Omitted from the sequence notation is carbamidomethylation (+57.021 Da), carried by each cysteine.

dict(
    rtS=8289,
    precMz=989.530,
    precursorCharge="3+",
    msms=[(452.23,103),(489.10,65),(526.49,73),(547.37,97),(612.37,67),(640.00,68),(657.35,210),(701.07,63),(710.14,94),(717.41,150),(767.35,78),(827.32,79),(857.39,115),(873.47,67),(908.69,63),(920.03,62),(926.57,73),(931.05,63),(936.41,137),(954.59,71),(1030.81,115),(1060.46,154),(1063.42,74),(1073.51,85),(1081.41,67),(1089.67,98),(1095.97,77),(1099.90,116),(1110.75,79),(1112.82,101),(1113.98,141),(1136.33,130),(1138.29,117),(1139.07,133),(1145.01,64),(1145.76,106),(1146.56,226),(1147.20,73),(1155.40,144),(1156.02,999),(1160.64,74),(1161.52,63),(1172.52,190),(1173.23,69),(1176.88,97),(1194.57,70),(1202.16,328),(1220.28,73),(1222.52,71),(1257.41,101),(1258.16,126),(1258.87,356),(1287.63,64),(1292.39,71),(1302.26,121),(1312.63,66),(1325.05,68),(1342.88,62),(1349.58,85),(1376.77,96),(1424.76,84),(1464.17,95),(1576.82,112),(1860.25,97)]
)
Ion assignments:
- y5, 452.23
- y6-H2O, 547.37
- b6, 657.35
- y8-H2O, 717.41
- b19++ or b10-H2O, 1060.46
- y11, 1089.67
- b21-H2O++, 1136.33
- b21++, 1145.01
- b22++, 1202.16
- b23++, 1258.16
- b27++, 1424.76
- b14, 1576.82
Potential peptides:
1. DDIVTLPPVQQLEQSTLQLLGILSGGMT - low
Precursor neutral mass: 2965.568 Da

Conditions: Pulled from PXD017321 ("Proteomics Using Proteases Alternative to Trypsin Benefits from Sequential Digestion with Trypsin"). Derived from Schizosaccharomyces pombe OY26. The sample: strain: oy26; material: whole cell lysate; extract: in-gel digest with AspN. The peptides result from digestion with Asp-N. Instrument: LTQ Orbitrap Elite (fragmentation by CID). The fragment scans are low resolution (about ±0.5 m/z).